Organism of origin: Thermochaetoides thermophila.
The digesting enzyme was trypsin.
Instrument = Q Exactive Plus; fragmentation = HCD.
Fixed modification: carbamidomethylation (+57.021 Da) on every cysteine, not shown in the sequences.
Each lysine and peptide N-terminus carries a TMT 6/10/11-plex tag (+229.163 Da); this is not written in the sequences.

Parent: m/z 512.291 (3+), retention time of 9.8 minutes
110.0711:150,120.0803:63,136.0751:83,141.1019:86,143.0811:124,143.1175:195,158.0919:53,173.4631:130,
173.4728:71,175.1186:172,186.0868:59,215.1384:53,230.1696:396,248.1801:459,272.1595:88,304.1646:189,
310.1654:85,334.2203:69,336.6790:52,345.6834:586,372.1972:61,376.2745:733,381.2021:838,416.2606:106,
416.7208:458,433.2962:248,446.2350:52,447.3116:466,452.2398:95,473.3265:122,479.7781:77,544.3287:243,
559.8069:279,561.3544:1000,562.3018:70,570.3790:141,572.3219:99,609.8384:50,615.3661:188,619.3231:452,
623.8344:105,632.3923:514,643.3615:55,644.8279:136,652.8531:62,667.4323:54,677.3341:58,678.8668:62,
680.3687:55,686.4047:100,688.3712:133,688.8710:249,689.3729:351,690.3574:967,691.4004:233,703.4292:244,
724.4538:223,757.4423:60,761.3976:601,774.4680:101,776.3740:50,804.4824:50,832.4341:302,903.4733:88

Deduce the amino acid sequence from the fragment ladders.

The 3+ precursor at m/z 512.291 corresponds to a neutral mass of 1533.851 Da.

y ions: C-terminus first, starting mass water plus a proton (19.018):
y1 376.2745: +357.2567 = K(+229.16)
y2 447.3116: +71.0371 = A
y3 561.3544: +114.0428 = N
y4 632.3923: +71.0379 = A
y5 703.4292: +71.0369 = A
y6 774.4680: +71.0388 = A
Going from the last y ion to the whole peptide (MH+): 760.39 = a gap (residues unknown)

Stepping through the b ions from the N-terminus, beginning from a proton (1.007):
b 562.3018: +561.2945 = a gap (residues unknown)
b 619.3231: +57.0213 = G
b 690.3574: +71.0343 = A
b 761.3976: +71.0402 = A
b 832.4341: +71.0365 = A
b 903.4733: +71.0392 = A

Sequence with mass gaps: [561.2945]GAAAAANAK.

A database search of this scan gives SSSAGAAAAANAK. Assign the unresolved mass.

- [+229.1629]-SSSA: calculated 561.296, observed 561.2945
The whole peptide comes to 1533.852 Da, against 1533.851 measured.

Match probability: 99%
Explained peaks: internal AA = 143.0811 | internal AN-CO = 158.0919 | internal AN = 186.0868 | intact tag = 230.1696 | y1 = 376.2745 | y2 = 447.3116 | y3-NH3 = 544.3287 | y3 = 561.3544 | b4 = 562.3018 | y12²⁺ = 609.8384 | y4-NH3 = 615.3661 | b5 = 619.3231 | y4 = 632.3923 | y5-NH3 = 686.4047 | b6 = 690.3574 | y5 = 703.4292 | y6-NH3 = 757.4423 | b7 = 761.3976 | y6 = 774.4680 | b8 = 832.4341 | b9 = 903.4733